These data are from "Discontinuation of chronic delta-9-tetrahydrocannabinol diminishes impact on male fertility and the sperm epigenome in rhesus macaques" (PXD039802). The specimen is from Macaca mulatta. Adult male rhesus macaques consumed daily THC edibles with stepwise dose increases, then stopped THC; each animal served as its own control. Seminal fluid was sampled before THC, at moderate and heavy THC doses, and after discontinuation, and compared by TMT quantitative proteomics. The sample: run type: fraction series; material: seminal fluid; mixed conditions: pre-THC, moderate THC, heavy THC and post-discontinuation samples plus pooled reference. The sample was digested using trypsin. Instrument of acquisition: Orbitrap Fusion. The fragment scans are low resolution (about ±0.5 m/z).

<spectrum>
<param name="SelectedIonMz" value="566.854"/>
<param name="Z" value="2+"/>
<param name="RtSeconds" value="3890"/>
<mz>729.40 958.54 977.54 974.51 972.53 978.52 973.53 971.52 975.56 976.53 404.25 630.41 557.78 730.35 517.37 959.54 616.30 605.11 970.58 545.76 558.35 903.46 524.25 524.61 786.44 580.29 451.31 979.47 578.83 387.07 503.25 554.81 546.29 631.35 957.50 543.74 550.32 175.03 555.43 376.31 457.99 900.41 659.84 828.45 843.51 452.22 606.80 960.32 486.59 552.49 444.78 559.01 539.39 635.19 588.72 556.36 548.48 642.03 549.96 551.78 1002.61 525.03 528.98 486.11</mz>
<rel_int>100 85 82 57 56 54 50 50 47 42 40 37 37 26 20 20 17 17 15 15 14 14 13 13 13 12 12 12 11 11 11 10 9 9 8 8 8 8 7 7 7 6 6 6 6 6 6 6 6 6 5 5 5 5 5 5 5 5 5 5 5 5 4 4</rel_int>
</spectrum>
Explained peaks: 175.03 [y1 +R], 503.25 [y5], 616.30 [y6 +L], 729.40 [y7 +L], 517.37 [b2 +[TMTpro]-VL], 630.41 [b3 +L], 786.44 [b5 +VG], 843.51 [b6 +G], 958.54 [b7 +D], 387.07 [y4-NH3], 486.11 [y5-NH3], 376.31 [a1], 404.25 [b1 or y4], 557.78 [parent-H2O²⁺], 631.35 [b3 13C], 730.35 [y7 13C], 959.54 [b7 13C]
Putative peptide: [TMTpro]-VLLVGGDR - confident
Formula: C44[13C]7H90N12[15N]2O14
Backbone bonds with an ion: 6 of 7
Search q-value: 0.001
Measured neutral mass: 1131.693 Da
Order not shown by the fragments: V4-G5